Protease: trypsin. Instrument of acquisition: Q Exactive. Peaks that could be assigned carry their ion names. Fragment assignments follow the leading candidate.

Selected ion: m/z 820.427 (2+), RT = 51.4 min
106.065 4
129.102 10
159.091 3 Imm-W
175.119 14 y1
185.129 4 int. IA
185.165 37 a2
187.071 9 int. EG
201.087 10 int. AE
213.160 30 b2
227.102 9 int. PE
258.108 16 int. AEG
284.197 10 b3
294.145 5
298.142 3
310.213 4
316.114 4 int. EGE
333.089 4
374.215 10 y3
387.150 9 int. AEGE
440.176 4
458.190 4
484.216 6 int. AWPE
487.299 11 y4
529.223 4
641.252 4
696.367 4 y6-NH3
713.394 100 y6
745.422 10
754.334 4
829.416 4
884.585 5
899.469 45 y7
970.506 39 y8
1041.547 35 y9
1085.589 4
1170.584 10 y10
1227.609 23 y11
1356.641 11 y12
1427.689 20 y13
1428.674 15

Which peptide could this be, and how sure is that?
1. VIAEGEAAWPELQAR - 0.99

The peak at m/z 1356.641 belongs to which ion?
Peak at m/z 1356.641, assigned y12: the last 12 residues (EGEAAWPELQAR), charge 1+.

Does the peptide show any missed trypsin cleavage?
No site was missed.

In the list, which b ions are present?
b2 and b3.